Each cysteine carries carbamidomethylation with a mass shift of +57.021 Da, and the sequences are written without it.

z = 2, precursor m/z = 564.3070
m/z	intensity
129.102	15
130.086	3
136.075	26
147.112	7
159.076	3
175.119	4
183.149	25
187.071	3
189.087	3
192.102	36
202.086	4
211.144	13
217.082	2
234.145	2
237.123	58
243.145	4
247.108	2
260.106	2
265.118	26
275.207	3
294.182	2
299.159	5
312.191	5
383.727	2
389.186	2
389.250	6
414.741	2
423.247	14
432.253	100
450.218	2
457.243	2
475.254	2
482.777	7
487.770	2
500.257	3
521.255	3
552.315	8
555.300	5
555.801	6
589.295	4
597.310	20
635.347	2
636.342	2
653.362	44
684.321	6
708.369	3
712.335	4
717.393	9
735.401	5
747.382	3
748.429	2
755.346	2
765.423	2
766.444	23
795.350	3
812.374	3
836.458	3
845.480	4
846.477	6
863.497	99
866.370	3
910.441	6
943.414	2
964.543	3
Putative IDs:
1. YTPLTYNKK (confident, 99%)
Molecular formula: C53H82N12O15
Mass error: -2.5 ppm
Bond coverage: 8 of 8
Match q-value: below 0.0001
Source protein: Sodium- and chloride-dependent GABA transporter 2 (SLC6A13, Q9NSD5)
Position in protein: 515-523
Measured neutral mass: 1126.599 Da
Order taken from the database: none
Annotation: 432.253 y7++; 863.497 y7; 237.123 a2; 653.362 y5; 265.118 b2; 136.075 immonium Y; 183.149 PL-CO internal; 766.444 y6; 129.102 y1-H2O; 423.247 y7-H2O++; 211.144 PL internal; 717.393 PLTYNK internal; 552.315 y4; 482.777 y8++; 147.112 y1; 846.477 y7-NH3; 389.250 y3; 555.801 p-H2O++ isotope; 312.191 TPL internal; 555.300 p-H2O++; 845.480 y7-H2O; 243.145 NK internal; 589.295 PLTYN internal; 275.207 y2; 130.086 y1-NH3; 964.543 y8; 475.254 b4; 748.429 y6-H2O; 635.347 y5-H2O; 247.108 b2-H2O; 383.727 y6++; 294.182 TPL-H2O internal; 457.243 b4-H2O
Another precursor seems to contribute: MKEYGEQIDPSTHR, 3+, precursor 564.26. Ions: 175.119 y1; 389.186 b3; 500.257 y4; 597.310 y5; 712.335 y6; 866.370 b7

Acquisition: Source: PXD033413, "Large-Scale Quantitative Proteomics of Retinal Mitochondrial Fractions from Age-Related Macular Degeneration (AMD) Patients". Species: Homo sapiens. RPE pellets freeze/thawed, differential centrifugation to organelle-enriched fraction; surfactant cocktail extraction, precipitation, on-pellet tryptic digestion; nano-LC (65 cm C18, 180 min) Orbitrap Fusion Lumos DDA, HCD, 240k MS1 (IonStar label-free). Conditions of this sample: material: retinal pigment epithelium, organelle-enriched fraction; clinical group: early AMD (Minnesota Grading System stage 2). Cleavage enzyme: trypsin. Data were collected on Orbitrap Fusion Lumos.